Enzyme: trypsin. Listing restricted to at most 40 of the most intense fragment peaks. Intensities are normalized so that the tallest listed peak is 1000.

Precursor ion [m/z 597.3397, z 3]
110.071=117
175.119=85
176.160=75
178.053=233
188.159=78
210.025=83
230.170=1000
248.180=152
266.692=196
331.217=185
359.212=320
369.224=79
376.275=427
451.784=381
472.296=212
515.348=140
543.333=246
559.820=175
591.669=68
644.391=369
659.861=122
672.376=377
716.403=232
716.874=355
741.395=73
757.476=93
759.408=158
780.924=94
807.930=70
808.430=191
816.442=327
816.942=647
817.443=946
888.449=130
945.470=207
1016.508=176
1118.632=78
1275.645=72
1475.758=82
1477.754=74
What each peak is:
intact tag 230.170
y2++ 266.692
b1 359.212
y1 376.275
y6++ 451.784
b2 472.296
b3 543.333
y8++ 559.820
precursor-NH3+++ 591.669
y3-NH3 644.391
y10++ 659.861
b4 672.376
y11++ 716.403
b5-H2O 741.395
y4-NH3 757.476
b5 759.408
b6 888.449
b7 945.470
b8 1016.508
y8 1118.632
Peptide: [TMT6plex]-ELAESEGAIERK[TMT6plex] [0.65] / [TMT6plex]-ELAESEGALERK[TMT6plex] [0.35]
Measured neutral mass: 1788.997 Da